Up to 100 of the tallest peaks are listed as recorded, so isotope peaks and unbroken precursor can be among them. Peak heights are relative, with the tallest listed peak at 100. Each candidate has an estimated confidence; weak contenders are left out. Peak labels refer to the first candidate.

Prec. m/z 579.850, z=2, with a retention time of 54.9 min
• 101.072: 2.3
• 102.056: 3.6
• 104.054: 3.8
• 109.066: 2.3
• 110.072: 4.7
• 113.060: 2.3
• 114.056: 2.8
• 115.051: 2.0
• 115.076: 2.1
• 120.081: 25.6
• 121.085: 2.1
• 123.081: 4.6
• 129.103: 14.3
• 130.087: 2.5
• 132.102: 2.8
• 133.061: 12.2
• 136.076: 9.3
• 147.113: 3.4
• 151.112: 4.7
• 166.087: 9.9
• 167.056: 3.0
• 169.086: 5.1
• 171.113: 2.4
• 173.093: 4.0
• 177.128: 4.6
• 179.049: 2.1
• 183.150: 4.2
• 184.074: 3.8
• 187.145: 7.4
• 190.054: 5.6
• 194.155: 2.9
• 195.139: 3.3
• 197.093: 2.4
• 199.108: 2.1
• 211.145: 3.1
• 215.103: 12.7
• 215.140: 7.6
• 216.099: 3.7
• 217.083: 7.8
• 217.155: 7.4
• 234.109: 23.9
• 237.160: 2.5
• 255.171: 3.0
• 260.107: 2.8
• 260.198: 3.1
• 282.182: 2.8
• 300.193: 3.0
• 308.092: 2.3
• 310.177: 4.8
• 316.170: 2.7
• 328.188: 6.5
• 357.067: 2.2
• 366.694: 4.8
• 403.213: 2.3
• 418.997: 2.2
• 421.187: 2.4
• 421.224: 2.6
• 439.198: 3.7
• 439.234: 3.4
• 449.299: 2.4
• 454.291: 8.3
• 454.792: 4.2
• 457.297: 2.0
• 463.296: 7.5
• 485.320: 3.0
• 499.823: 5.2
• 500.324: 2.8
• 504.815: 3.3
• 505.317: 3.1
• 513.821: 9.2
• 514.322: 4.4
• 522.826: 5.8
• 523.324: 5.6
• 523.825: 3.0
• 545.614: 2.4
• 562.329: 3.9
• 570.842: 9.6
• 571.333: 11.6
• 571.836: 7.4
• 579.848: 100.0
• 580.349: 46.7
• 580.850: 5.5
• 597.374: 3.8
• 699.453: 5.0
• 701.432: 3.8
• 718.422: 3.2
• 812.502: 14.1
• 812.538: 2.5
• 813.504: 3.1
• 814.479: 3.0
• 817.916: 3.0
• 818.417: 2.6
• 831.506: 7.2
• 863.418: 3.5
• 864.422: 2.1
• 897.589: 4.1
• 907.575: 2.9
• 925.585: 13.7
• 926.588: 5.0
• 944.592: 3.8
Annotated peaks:
| m/z | ion |
|---|---|
| 133.061 | y1 |
| 234.109 | y2 |
| 718.422 | y6 |
| 831.506 | y7 |
| 944.592 | y8 |
| 114.056 | b1 |
| 215.103 | b2 |
| 328.188 | b3 |
| 597.374 | b5 |
| 812.502 | b7 |
| 925.585 | b8 |
| 463.296 | b8 2+ |
| 513.821 | b9 2+ |
| 115.051 | y1-H2O |
| 216.099 | y2-H2O |
| 217.083 | y2-NH3 |
| 814.479 | y7-NH3 |
| 197.093 | b2-H2O |
| 310.177 | b3-H2O |
| 907.575 | b8-H2O |
| 454.291 | b8-H2O 2+ |
| 504.815 | b9-H2O 2+ |
| 300.193 | a3 |
| 897.589 | a8 |
| 570.842 | prec-H2O 2+ |
| 571.333 | prec-NH3 2+ |
| 579.848 | prec 2+ |
| 187.145 | TL-CO internal |
| 215.140 | TL internal |
| 485.320 | LRSK internal |
| 454.792 | b8-H2O 2+ M+1 |
| 505.317 | b9-H2O 2+ M+1 |
| 514.322 | b9 2+ M+1 |
| 571.836 | prec-NH3 2+ M+1 |
| 580.349 | prec 2+ M+1 |
| 580.850 | prec 2+ M+2 |
| 813.504 | b7 M+1 |
| 926.588 | b8 M+1 |
Likeliest peptide: [Acetyl]-ATLLRSKLTN - secure
Calculated monoisotopic mass: 1157.6768 Da | Explained intensity: 60% | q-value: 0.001 | Source protein: Vesicular inhibitory amino acid transporter (Slc32a1, O35633) | Protein positions: 2-11 | Taxon: Mus musculus | Residues whose order the peaks leave open: S6-K7

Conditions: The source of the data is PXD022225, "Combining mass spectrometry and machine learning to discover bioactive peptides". The sample comes from Mus musculus. Experimental condition: material: brain; strain: C57BL/KS; genotype: Lepr db/+; health: lean control; time: age 15 weeks. The peptides were analyzed without enzymatic digestion. Fragmentation = HCD.